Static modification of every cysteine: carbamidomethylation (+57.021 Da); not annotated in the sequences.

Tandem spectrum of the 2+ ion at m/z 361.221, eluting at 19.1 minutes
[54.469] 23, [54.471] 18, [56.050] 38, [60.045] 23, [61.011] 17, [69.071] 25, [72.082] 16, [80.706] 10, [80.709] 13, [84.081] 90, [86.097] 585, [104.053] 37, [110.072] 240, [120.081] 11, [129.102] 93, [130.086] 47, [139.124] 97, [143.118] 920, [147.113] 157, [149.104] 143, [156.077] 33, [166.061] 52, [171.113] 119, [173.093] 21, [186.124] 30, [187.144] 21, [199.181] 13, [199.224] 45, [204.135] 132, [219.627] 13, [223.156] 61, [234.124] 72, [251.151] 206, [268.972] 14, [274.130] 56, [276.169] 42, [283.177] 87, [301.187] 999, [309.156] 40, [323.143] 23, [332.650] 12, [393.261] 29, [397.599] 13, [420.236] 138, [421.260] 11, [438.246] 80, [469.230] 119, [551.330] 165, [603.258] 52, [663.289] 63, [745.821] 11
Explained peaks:
147.113  y1 +K
204.135  y2 +G
301.187  y3 +P
438.246  y4 +H
219.627  y4²⁺
551.330  y5 +L
276.169  y5²⁺
171.113  b2 +GI
421.260  b4 +LH
129.102  y1-H2O
130.086  y1-NH3
186.124  y2-H2O
283.177  y3-H2O
420.236  y4-H2O
143.118  a2
393.261  a4
223.156  internal LH-CO
251.151  internal LH
84.081  immonium K-NH3
86.097  immonium L/I
110.072  immonium H
First choice: GILHPGK [low] / GLLHPGK [low]
The sequence fits with Ile and with Leu.

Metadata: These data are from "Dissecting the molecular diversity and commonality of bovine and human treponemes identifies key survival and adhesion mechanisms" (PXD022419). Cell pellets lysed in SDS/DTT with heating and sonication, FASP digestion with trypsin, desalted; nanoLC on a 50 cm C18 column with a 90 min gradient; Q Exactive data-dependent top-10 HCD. The sample: organism: Treponema phagedenis; material: cell pellet. Proteins were digested with trypsin. Spectra were acquired on Q Exactive.